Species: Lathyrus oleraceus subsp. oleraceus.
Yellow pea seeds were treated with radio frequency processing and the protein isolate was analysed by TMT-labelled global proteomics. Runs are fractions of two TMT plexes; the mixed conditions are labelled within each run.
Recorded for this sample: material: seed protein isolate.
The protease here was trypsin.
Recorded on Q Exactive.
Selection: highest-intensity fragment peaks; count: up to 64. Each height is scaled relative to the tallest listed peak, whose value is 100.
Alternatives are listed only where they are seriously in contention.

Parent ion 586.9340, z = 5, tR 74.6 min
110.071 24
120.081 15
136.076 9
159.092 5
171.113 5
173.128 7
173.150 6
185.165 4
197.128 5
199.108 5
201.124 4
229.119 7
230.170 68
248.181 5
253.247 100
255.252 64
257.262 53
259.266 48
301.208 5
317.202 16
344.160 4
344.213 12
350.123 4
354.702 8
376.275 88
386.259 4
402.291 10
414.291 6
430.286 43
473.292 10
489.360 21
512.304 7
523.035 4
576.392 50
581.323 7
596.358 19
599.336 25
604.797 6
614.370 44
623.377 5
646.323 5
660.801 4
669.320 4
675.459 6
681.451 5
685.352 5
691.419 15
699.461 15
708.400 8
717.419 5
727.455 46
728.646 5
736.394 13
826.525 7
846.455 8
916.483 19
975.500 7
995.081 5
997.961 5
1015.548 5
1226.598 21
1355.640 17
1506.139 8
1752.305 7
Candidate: (+229.16)-NPASHPTYEEMIK(+229.16)DAIVSLK(+229.16)
Estimated probability: 0.99
PTMs: a TMT 6/10/11-plex tag on the N-terminus, a TMT 6/10/11-plex tag on K13 and a TMT 6/10/11-plex tag on K20
Formula: C123[13C]12H219N28[15N]3O38S
Calculated monoisotopic mass: 2929.6192 Da
Mass error: +4.9 ppm
Share of listed intensity explained: 39%
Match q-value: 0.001
Measured neutral mass: 2929.634 Da
Peaks accounted for: y1 376.275; y2 489.360; y3 576.392; y4 675.459; b1 344.213; b3 512.304; b4 599.336; b5 736.394; b9 1226.598; b10 1355.640; y5-NH3++ 386.259; b4-H2O 581.323; b7-H2O 916.483; b9-H2O++ 604.797; b10-H2O++ 669.320; a5 708.400; int MIK(+229.16)D 717.419; Imm-H 110.071; Imm-Y 136.076; intact tag 230.170